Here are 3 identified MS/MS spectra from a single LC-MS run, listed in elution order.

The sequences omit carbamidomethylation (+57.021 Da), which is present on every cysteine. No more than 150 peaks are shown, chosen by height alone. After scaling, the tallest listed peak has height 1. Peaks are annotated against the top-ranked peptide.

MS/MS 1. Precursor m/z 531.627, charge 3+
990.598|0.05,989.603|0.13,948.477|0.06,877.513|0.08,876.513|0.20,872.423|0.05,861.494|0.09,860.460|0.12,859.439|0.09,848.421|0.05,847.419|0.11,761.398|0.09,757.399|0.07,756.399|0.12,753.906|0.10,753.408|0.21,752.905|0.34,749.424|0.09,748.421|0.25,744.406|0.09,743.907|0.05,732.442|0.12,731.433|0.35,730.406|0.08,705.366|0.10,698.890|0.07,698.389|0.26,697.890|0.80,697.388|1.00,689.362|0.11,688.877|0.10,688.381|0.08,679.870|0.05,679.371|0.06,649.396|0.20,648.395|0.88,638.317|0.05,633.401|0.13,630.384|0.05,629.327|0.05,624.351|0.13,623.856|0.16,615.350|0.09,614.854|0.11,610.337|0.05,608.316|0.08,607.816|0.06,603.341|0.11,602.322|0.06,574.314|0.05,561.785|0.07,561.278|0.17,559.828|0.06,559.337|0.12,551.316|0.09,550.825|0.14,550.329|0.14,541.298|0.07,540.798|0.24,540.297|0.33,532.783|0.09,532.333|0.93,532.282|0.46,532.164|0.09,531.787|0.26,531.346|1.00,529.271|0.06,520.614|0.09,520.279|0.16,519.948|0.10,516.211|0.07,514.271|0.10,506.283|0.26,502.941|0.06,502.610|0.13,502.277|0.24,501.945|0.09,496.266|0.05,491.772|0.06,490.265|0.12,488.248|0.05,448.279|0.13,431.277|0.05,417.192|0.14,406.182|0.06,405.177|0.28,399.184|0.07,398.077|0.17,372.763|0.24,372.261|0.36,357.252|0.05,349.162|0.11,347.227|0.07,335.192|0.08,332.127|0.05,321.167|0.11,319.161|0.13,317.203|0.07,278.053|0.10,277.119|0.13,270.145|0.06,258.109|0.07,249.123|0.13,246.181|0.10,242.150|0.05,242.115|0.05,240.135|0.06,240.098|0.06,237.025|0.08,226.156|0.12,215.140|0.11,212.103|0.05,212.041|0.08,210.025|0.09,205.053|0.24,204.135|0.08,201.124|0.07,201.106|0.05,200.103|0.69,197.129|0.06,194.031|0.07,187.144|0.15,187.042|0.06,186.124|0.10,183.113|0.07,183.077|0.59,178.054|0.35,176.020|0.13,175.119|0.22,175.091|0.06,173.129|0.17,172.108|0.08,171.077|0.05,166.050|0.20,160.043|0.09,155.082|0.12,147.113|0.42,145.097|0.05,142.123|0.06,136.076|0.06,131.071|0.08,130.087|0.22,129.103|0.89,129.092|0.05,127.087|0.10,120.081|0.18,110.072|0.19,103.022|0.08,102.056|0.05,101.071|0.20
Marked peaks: 101.071: Q immonium, 102.056: E immonium, 120.081: F immonium, 129.103: y1-H2O, 130.087: y1-NH3, 147.113: y1, 172.108: a2, 183.077: b2-NH3, 200.103: b2, 201.106: b2 M+1, 246.181: y2, 317.203: y6++, 347.227: y3, 405.177: internal QFE, 406.182: internal QFE M+1, 448.279: y4, 550.329: y10-H2O++, 550.825: y10-NH3++, 559.337: y10++, 614.854: y11-H2O++, 615.350: y11-H2O++ M+1, 623.856: y11++, 633.401: y6, 688.381: y12-H2O++, 688.877: y12-NH3++, 697.388: y12++, 697.890: y12++ M+1, 698.389: y12++ M+2, 698.890: y12++ M+3, 730.406: y7-H2O, 748.421: y7, 749.424: y7 M+1, 752.905: y13-NH3++, 753.408: y13-NH3++ M+1, 753.906: y13-NH3++ M+2, 876.513: y8, 877.513: y8 M+1, 989.603: y9, 990.598: y9 M+1
Best candidate: AQFEQLKDGKTTVK [near certain, 99%]
Monoisotopic mass: 1591.8570 Da
Share of listed intensity explained: 37%
Cleavages seen: 11 of 13
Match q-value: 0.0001
From protein: Plectin (PLEC, Q15149)
Residues whose order the peaks leave open: A1-Q2, G9-K10

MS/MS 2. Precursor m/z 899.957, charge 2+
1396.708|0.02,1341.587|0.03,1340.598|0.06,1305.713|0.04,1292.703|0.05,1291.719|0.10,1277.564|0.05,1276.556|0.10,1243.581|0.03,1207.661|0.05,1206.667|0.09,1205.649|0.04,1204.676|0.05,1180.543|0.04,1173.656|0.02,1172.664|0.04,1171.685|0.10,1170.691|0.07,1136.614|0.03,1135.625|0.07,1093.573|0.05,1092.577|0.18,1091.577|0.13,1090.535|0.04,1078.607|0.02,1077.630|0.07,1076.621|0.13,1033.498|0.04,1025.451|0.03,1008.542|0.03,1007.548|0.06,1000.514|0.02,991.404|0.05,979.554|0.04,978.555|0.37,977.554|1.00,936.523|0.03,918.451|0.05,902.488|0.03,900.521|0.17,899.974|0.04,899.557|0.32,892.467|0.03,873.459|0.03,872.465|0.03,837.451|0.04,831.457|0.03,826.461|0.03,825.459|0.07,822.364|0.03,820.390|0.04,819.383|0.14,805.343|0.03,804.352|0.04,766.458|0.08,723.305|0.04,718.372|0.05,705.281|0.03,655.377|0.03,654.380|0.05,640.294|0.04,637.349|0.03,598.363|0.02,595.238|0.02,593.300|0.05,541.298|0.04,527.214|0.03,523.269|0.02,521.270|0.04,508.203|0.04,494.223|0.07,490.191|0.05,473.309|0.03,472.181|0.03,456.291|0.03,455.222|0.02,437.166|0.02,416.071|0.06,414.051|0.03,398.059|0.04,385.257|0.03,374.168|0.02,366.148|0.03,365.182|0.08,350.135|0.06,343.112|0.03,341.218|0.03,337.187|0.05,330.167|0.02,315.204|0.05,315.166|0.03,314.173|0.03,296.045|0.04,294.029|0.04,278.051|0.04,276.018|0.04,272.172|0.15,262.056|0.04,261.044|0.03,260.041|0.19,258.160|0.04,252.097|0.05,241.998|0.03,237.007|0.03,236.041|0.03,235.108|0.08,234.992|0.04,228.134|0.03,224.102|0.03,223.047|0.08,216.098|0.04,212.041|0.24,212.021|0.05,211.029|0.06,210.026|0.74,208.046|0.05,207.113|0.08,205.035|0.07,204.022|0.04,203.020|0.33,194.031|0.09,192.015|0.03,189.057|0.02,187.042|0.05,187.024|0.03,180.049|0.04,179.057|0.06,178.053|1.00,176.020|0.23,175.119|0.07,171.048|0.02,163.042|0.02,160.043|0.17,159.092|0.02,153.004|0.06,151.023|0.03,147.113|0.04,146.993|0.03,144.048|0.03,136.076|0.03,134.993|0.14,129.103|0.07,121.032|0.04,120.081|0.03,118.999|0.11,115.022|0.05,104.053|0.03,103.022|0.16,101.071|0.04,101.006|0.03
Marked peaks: 101.071: Q immonium, 120.081: F immonium, 175.119: y1, 207.113: a2, 235.108: b2, 272.172: y2, 315.166: internal SQV, 350.135: b3, 374.168: internal SASQ, 385.257: y3, 437.166: b4, 456.291: y4, 490.191: b5-H2O, 508.203: b5, 595.238: b6, 598.363: y6, 637.349: y13-H2O++, 705.281: b7-H2O, 766.458: y8, 804.352: b8-H2O, 805.343: b8-NH3, 822.364: b8, 977.554: y10, 978.555: y10 M+1, 979.554: y10 M+2, 1076.621: y11, 1077.630: y11 M+1, 1204.676: y12, 1291.719: y13
Best candidate: SFDSASQVPNPAAAAIPR [near certain, 99%]
Monoisotopic mass: 1797.9010 Da
Share of listed intensity explained: 24%
Cleavages seen: 13 of 17
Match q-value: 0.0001
From protein: Cytospin-A (SPECC1L, Q69YQ0)
Residues whose order the peaks leave open: S1-F2, P9-N10, P11-A12

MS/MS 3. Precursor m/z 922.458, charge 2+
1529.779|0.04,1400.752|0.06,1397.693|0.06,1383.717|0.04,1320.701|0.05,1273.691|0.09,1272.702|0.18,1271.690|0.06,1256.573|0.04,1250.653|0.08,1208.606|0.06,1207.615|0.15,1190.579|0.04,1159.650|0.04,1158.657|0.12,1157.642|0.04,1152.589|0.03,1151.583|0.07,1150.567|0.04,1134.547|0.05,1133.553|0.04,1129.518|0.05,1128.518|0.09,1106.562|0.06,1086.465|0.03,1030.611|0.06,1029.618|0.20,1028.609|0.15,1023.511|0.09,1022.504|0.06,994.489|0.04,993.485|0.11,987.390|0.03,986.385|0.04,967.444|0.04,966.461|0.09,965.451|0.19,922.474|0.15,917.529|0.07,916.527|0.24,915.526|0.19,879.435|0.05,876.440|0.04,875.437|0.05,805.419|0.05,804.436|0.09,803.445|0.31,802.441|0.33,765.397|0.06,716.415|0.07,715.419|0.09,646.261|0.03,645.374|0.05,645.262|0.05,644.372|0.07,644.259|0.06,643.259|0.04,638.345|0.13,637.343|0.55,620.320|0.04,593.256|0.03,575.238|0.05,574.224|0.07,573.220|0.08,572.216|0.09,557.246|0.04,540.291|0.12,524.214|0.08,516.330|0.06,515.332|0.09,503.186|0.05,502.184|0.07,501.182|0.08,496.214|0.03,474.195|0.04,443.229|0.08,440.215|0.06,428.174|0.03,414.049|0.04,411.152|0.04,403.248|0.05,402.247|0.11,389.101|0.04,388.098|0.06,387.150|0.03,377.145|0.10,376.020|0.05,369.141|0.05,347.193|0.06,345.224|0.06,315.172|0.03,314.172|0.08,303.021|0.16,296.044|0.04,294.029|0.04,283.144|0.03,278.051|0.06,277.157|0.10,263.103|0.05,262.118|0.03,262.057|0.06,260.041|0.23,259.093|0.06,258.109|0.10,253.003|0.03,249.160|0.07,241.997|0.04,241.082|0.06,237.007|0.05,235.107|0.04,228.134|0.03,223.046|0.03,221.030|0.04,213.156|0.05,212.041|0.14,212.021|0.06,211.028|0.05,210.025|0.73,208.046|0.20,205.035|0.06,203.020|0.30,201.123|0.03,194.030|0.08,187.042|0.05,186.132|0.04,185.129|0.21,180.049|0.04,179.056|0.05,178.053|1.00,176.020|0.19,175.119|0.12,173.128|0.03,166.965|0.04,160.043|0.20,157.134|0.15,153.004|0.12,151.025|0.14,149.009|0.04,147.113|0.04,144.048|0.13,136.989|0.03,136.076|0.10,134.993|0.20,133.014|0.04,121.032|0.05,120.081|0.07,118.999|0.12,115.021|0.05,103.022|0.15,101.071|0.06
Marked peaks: 101.071: Q immonium, 120.081: F immonium, 175.119: y1, 235.107: a2, 263.103: b2, 377.145: b3, 443.229: y4, 524.214: b4, 540.291: y5, 620.320: y6-NH3, 637.343: y6, 638.345: y6 M+1, 765.397: y7, 879.435: y8, 993.485: y9, 994.489: y9 M+1, 1106.562: y10, 1190.579: y11-NH3, 1207.615: y11, 1320.701: y12
Best candidate: DFNFLTLNNQPPPGNR [very likely, 90%]
Monoisotopic mass: 1842.9013 Da
Share of listed intensity explained: 14%
Cleavages seen: 12 of 15
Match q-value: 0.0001
From protein: Interferon-induced GTP-binding protein Mx2 (MX2, P20592)
Residues whose order the peaks leave open: D1-F2, P13-N15

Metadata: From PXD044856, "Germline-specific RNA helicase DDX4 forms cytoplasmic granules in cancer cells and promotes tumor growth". Species: Homo sapiens. The peptides come from proteins digested with trypsin. The instrument in this experiment was LTQ Orbitrap Elite; ions were fragmented by HCD.